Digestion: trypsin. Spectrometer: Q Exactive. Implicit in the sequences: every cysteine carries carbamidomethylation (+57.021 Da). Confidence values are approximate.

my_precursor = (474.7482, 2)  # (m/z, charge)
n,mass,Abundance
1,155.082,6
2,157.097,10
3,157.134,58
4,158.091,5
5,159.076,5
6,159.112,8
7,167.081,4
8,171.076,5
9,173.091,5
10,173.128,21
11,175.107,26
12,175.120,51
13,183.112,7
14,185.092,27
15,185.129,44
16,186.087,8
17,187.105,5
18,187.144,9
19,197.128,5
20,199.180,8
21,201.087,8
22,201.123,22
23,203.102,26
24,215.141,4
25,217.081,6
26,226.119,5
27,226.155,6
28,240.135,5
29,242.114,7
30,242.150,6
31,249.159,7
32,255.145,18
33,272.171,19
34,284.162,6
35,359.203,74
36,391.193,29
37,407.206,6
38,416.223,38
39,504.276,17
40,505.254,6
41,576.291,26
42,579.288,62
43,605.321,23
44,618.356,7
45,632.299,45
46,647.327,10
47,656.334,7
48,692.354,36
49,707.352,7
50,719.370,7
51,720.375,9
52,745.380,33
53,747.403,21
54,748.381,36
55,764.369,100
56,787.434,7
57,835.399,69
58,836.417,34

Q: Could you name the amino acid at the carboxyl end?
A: Arginine [R].

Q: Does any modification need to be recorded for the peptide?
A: No modifications to list.

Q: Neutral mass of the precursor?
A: In daltons, 947.482, from (m/z − 1.00728) × 2.

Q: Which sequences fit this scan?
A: IAGQYGSPR
Confidence: confident, 99%

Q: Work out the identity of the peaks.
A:
- y7+, 764.37
- y3+, 359.20
- y8+, 835.40
- y5+, 579.29
- a2+, 157.13
- y1+, 175.12
- b2+, 185.13
- y4+, 416.22
- int SP, 185.09
- y2+, 272.17
- y2-NH3+, 255.15
- int SP-CO, 157.10
- int GQ, 186.09
- int GSP, 242.11
- y6+, 707.35
- b3+, 242.15
- y1-NH3+, 158.09
- int SP-H2O, 167.08

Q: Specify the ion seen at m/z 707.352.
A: The signal at m/z 707.352 is annotated y6+: the last 6 residues (QYGSPR), charge 1+.